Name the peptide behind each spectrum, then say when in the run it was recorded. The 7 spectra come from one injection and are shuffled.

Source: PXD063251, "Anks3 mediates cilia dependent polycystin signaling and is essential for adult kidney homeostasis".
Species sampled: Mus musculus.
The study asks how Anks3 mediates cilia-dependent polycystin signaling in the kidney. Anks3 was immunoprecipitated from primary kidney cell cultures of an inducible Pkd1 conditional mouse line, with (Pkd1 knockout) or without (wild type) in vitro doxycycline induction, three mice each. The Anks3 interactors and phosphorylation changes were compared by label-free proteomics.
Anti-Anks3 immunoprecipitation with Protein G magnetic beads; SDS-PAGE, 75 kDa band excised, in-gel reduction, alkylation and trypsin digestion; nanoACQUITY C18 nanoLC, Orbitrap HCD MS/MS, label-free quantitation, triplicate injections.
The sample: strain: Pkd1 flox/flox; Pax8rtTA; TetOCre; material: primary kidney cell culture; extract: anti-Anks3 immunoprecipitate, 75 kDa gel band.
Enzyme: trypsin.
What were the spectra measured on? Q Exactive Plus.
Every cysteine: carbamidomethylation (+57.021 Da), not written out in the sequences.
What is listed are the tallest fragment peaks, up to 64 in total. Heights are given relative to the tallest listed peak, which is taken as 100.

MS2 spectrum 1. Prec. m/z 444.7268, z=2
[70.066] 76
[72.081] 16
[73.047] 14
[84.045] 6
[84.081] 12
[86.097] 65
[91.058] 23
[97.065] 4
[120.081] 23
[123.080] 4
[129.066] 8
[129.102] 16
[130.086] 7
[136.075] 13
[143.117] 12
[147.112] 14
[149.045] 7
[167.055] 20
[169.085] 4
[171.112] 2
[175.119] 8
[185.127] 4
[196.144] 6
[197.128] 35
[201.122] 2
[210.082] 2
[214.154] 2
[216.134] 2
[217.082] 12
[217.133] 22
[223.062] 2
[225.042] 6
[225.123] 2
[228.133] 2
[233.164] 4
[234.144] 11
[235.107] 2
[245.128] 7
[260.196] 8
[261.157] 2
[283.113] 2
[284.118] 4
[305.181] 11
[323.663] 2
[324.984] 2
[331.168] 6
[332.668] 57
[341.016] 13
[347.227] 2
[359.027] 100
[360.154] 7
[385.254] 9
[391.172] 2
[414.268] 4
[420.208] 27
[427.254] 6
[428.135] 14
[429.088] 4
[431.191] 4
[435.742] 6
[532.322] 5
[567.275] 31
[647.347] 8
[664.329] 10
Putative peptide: [Gln->pyro-Glu]-QIPFDASK (prob. 99%)
Labelled peaks: y1+ at 147.112, y2+ at 234.144, y3+ at 305.181, y4+ at 420.208, y5+ at 567.275, y6+ at 664.329, y6++ at 332.668, b2+ at 225.123, y1-H2O+ at 129.102, y1-NH3+ at 130.086, y2-H2O+ at 216.134, y6-H2O++ at 323.663, a1+ at 84.045, a2+ at 197.128, int(PF-CO) at 217.133, int(PF) at 245.128, int(PFD) at 360.154, int(PFDA) at 431.191, P immonium at 70.066, K-NH3 immonium at 84.081, L/I immonium at 86.097, F immonium at 120.081
Elution time: 91.3 minutes

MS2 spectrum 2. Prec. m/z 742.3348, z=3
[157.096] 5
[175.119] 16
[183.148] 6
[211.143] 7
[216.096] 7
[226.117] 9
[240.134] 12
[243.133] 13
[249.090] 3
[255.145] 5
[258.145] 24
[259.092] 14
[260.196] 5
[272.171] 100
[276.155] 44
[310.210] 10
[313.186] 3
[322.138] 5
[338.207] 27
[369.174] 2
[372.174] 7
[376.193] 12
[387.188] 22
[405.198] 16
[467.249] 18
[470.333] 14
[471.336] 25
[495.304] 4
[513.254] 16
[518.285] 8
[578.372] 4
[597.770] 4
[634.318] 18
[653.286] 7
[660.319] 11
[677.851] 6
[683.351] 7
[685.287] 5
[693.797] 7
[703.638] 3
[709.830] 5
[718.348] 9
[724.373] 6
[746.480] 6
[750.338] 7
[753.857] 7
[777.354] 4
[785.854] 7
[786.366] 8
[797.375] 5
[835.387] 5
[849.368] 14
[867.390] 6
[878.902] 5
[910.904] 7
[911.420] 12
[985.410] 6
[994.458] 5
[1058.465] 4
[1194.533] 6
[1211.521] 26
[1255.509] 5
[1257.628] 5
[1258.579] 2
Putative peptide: VGTM[Oxidation]SYALQAEM[Oxidation]NHFHSNR (prob. 99%)
Labelled peaks: y1+ at 175.119, y3+ at 376.193, y4+ at 513.254, y5+ at 660.319, y6+ at 797.375, y7+ at 911.420, y8+ at 1058.465, y11++ at 693.797, y12++ at 750.338, y13++ at 785.854, y14++ at 867.390, y15++ at 910.904, b2+ at 157.096, b3+ at 258.145, y8-CH4SO+ at 994.458, y10-CH4SO+ at 1194.533, y11-NH3++ at 685.287, y13-CH4SO++ at 753.857, y13-NH3++ at 777.354, y14-CH4SO++ at 835.387, y15-CH4SO++ at 878.902, b3-H2O+ at 240.134, int(ALQ) at 313.186, int(SYA) at 322.138
Elution time: 58.7 minutes

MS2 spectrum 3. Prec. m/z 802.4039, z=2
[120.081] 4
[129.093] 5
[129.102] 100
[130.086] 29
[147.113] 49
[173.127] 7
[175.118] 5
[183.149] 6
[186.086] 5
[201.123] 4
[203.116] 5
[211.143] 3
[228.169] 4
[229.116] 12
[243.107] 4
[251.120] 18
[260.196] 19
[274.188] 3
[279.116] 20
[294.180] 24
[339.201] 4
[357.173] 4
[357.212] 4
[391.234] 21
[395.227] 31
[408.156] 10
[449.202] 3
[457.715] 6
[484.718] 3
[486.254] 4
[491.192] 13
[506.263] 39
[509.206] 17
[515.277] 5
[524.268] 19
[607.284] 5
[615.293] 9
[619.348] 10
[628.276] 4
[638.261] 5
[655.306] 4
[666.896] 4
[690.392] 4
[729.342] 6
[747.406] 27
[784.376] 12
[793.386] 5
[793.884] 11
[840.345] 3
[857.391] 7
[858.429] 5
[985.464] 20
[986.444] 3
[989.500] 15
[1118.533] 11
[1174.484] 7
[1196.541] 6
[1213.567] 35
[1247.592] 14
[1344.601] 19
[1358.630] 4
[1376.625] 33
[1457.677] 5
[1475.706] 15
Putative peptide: KVEEENQGAIDMIK (prob. 99%)
Labelled peaks: y1+ at 147.113, y2+ at 260.196, y3+ at 391.234, y4+ at 506.263, y5+ at 619.348, y6+ at 690.392, y7+ at 747.406, y9+ at 989.500, y10+ at 1118.533, y11+ at 1247.592, y12+ at 1376.625, y13+ at 1475.706, b2+ at 228.169, b3+ at 357.212, b4+ at 486.254, b5+ at 615.293, b6+ at 729.342, b7+ at 857.391, b8++ at 457.715, b9+ at 985.464, b11+ at 1213.567, b11++ at 607.284, b12+ at 1344.601, b13+ at 1457.677, y1-H2O+ at 129.102, y1-NH3+ at 130.086, y8-NH3+ at 858.429, y12-H2O+ at 1358.630, b2-NH3+ at 211.143, b3-H2O+ at 339.201, b8-NH3++ at 449.202, b9-NH3++ at 484.718, b11-NH3+ at 1196.541, precursor-H2O++ at 793.386, precursor-NH3++ at 793.884, int(QG) at 186.086, int(VE-CO) at 201.123, int(VE) at 229.116, int(NQ) at 243.107, int(GAID) at 357.173
Elution time: 61.5 minutes

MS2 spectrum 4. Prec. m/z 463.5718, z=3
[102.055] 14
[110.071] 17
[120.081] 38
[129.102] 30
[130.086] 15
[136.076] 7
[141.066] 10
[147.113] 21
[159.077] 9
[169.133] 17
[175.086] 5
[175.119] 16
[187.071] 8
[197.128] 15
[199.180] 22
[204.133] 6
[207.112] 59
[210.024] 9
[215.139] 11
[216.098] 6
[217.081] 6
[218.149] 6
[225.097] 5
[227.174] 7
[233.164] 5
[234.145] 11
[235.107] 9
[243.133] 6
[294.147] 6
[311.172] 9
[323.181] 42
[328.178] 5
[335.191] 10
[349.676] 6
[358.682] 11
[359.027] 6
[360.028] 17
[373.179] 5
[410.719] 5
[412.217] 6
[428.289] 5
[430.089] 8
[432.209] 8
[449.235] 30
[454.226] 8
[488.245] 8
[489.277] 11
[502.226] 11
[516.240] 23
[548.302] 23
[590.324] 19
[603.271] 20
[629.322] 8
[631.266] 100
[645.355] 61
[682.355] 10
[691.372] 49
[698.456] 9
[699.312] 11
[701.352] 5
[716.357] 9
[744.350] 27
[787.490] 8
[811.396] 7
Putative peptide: DTREELPVNTSK (prob. 99%)
Labelled peaks: y1+ at 147.113, y2+ at 234.145, y3+ at 335.191, y4+ at 449.235, y5+ at 548.302, y6+ at 645.355, y6++ at 323.181, b2+ at 217.081, b3+ at 373.179, b4+ at 502.226, b5+ at 631.266, b6+ at 744.350, y1-H2O+ at 129.102, y1-NH3+ at 130.086, y4-NH3+ at 432.209, a5+ at 603.271, a6+ at 716.357, int(PVN) at 311.172, int(PVNT) at 412.217, int(TREE) at 516.240, E immonium at 102.055
Elution time: 45.0 minutes

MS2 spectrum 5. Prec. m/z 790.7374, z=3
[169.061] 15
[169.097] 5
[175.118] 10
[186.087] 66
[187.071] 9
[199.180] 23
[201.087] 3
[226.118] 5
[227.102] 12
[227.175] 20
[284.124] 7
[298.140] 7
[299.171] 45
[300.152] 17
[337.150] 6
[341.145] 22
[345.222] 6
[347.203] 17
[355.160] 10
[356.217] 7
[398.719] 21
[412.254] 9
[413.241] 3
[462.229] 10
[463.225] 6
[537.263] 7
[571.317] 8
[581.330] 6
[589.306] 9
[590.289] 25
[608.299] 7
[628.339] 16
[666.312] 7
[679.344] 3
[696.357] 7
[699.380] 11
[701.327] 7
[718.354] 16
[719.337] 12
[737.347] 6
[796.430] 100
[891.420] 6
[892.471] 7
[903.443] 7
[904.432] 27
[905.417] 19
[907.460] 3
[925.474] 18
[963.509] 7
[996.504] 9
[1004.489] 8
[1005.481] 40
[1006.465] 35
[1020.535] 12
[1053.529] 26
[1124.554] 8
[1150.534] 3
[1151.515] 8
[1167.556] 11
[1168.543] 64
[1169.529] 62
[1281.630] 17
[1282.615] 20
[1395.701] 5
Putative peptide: LLEPGADPVAGPEAGAEPAGPEAVR (prob. 99%)
Labelled peaks: y1+ at 175.118, y3+ at 345.222, y5+ at 571.317, y6+ at 628.339, y7+ at 699.380, y8+ at 796.430, y8++ at 398.719, y9+ at 925.474, y10+ at 996.504, y11+ at 1053.529, y12+ at 1124.554, b2+ at 227.175, b3+ at 356.217, b6+ at 581.330, b7+ at 696.357, b9+ at 892.471, b10+ at 963.509, b11+ at 1020.535, y9-H2O+ at 907.460, a2+ at 199.180, int(PGA) at 226.118, int(EPG) at 284.124, int(PEA) at 298.140, int(EAV) at 300.152, int(PGAD) at 341.145, int(EPGA) at 355.160, int(PGADPV) at 537.263
Elution time: 94.5 minutes

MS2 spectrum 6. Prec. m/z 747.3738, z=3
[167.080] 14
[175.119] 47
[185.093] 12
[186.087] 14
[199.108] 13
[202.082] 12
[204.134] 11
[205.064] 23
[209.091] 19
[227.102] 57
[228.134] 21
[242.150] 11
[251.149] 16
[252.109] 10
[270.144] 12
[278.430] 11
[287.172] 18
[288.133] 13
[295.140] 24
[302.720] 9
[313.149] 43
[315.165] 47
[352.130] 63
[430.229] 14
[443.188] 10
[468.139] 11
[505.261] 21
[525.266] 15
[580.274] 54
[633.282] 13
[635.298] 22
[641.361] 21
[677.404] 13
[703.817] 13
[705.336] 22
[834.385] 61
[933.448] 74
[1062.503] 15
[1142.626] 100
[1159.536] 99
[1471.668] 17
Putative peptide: SGGLLNVQPSQPEVEAETAEGK (prob. 99%)
Labelled peaks: y2+ at 204.134, y5+ at 505.261, y7+ at 705.336, y8+ at 834.385, y9+ at 933.448, y10+ at 1062.503, y11+ at 1159.536, y11++ at 580.274, y14+ at 1471.668, b3+ at 202.082, b4+ at 315.165, b7+ at 641.361, y12-H2O++ at 635.298, b6-NH3+ at 525.266, a4+ at 287.172, int(PS-H2O) at 167.080, int(PS) at 185.093, int(PE-CO) at 199.108, int(PE-H2O) at 209.091, int(PE) at 227.102, int(LN) at 228.134, int(QPS-H2O) at 295.140, int(QPS) at 313.149
Elution time: 94.0 minutes

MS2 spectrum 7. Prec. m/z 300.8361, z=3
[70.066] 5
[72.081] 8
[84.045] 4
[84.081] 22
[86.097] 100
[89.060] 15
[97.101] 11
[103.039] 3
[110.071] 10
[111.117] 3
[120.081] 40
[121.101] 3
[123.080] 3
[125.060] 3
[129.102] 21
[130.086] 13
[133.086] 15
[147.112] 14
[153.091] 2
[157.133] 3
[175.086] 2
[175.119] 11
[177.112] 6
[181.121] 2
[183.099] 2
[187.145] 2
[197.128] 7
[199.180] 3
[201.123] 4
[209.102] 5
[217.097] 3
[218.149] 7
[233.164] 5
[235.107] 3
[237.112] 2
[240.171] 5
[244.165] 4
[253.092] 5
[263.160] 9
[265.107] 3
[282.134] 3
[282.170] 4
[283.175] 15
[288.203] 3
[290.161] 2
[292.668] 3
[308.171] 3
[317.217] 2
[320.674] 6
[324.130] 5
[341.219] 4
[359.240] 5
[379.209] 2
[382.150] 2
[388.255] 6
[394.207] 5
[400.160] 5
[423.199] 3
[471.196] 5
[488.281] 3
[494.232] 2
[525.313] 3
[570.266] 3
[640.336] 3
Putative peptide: LFDHAVAK (prob. 99%)
Labelled peaks: y1+ at 147.112, y2+ at 218.149, y3+ at 317.217, y4+ at 388.255, y5+ at 525.313, y5++ at 263.160, y6+ at 640.336, y6++ at 320.674, y7++ at 394.207, y1-H2O+ at 129.102, y1-NH3+ at 130.086, y2-NH3+ at 201.123, a2+ at 233.164, int(HA) at 209.102, int(DH) at 253.092, int(HAV) at 308.171, int(DHA) at 324.130, int(HAVA) at 379.209, int(FDH) at 400.160, int(DHAV) at 423.199, int(FDHA) at 471.196, V immonium at 72.081, K-NH3 immonium at 84.081, L/I immonium at 86.097, H immonium at 110.071, F immonium at 120.081
Elution time: 41.9 minutes